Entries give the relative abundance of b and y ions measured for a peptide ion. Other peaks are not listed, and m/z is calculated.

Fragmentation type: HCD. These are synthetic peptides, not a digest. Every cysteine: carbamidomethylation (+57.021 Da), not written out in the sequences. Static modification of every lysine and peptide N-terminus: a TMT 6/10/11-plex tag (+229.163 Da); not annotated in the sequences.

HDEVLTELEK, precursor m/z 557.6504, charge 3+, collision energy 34
241.632,"30" <b2^2>|306.153,"380" <b3^2>|309.705,"40" <y3^2>|355.687,"510" <b4^2>|367.229,"40" <b1>|376.276,"610" <y1>|412.229,"140" <b5^2>|424.750,"10" <y5^2>|462.753,"140" <b6^2>|482.256,"120" <b2>|
505.318,"1000" <y2>|527.274,"110" <b7^2>|611.299,"430" <b3>|618.402,"600" <y3>|710.367,"720" <b4>|747.445,"270" <y4>|823.451,"260" <b5>|848.493,"260" <y5>|924.499,"50" <b6>|961.577,"30" <y6>|
1053.541,"90" <b7>

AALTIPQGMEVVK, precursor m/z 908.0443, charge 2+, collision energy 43
301.207,"510" <b1>|372.244,"910" <b2>|376.276,"480" <y1>|475.344,"300" <y2>|485.328,"850" <b3>|574.413,"160" <y3>|586.376,"1000" <b4>|699.460,"210" <b5>|703.455,"70" <y4>|834.496,"20" <y5>|
891.517,"110" <y6>|981.593,"10" <b8>|1019.576,"20" <y7>|1116.628,"200" <y8>|1229.713,"10" <y9>

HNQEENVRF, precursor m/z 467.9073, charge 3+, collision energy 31
166.086,"120" <y1>|184.118,"180" <b1^2>|241.140,"420" <b2^2>|305.169,"560" <b3^2>|322.187,"170" <y2>|367.229,"980" <b1>|369.690,"250" <b4^2>|421.256,"240" <y3>|434.212,"70" <b5^2>|481.272,"560" <b2>|
535.299,"690" <y4>|609.331,"120" <b3>|664.341,"1000" <y5>|738.373,"50" <b4>|793.384,"870" <y6>|921.442,"140" <y7>

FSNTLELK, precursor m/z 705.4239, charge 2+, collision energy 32
376.276,"940" <y1>|377.239,"710" <b1>|464.271,"330" <b2>|489.360,"880" <y2>|578.314,"350" <b3>|618.402,"550" <y3>|679.361,"520" <b4>|731.486,"410" <y4>|792.445,"450" <b5>|832.534,"290" <y5>|
921.488,"1000" <b6>|946.577,"240" <y6>|1033.609,"660" <y7>|1034.572,"650" <b7>

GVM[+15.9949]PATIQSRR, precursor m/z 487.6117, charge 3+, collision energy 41
166.114,"24" <y2^2>|175.119,"847" <y1>|209.630,"24" <y3^2>|273.659,"71" <y4^2>|287.192,"200" <b1>|330.201,"177" <y5^2>|331.220,"47" <y2>|380.725,"94" <y6^2>|386.260,"1000" <b2>|416.243,"35" <y7^2>|
418.252,"94" <y3>|464.770,"341" <y8^2>|533.295,"506" <b3>|546.311,"188" <y4>|659.395,"94" <y5>|760.442,"106" <y6>|802.433,"24" <b6>|831.480,"47" <y7>|928.532,"106" <y8>

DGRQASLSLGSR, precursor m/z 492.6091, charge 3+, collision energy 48
175.119,"1000" <y1>|262.151,"90" <y2>|279.664,"380" <b3^2>|319.172,"350" <y3>|343.693,"90" <b4^2>|345.197,"420" <b1>|379.211,"90" <b5^2>|402.219,"230" <b2>|422.727,"300" <b6^2>|432.257,"240" <y4>|
479.269,"150" <b7^2>|519.289,"540" <y5>|522.785,"240" <b8^2>|558.320,"270" <b3>|566.315,"200" <y11^2>|579.327,"20" <b9^2>|607.838,"20" <b10^2>|632.373,"140" <y6>|719.405,"210" <y7>|790.442,"150" <y8>|
844.447,"20" <b6>|918.500,"70" <y9>|957.531,"20" <b7>

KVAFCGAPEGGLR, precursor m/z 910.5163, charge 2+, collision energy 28
175.119,"470" <y1>|402.246,"1000" <y4>|561.331,"40" <b6^2>|587.428,"800" <b1>|596.849,"220" <b7^2>|628.341,"310" <y6>|686.497,"310" <b2>|699.378,"60" <y7>|709.897,"100" <b9^2>|738.408,"90" <b10^2>|
756.400,"150" <y8>|757.534,"220" <b3>|766.918,"120" <b11^2>|823.460,"260" <b12^2>|904.602,"170" <b4>|916.431,"180" <y9>|1063.499,"170" <y10>|1064.633,"90" <b5>|1121.654,"70" <b6>|1134.536,"250" <y11>|
1192.691,"280" <b7>|1233.604,"320" <y12>|1418.787,"260" <b9>

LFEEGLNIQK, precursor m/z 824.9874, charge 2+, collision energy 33
343.254,"1000" <b1>|376.276,"857" <y1>|490.323,"428" <b2>|504.334,"714" <y2>|617.418,"286" <y3>|619.365,"571" <b3>|731.461,"428" <y4>|748.408,"428" <b4>|805.429,"286" <b5>|901.567,"571" <y6>|
918.513,"286" <b6>|1030.609,"286" <y7>|1032.556,"428" <b7>|1145.640,"286" <b8>|1159.652,"286" <y8>|1273.699,"143" <b9>|1306.720,"428" <y9>

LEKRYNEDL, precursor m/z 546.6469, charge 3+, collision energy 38
132.102,"538" <y1>|247.129,"462" <y2>|343.254,"692" <b1>|415.281,"1000" <b3^2>|472.297,"1000" <b2>|493.332,"154" <b4^2>|574.863,"308" <b5^2>|583.822,"923" <y7^2>|631.885,"77" <b6^2>|648.343,"462" <y8^2>|
696.406,"154" <b7^2>|753.919,"231" <b8^2>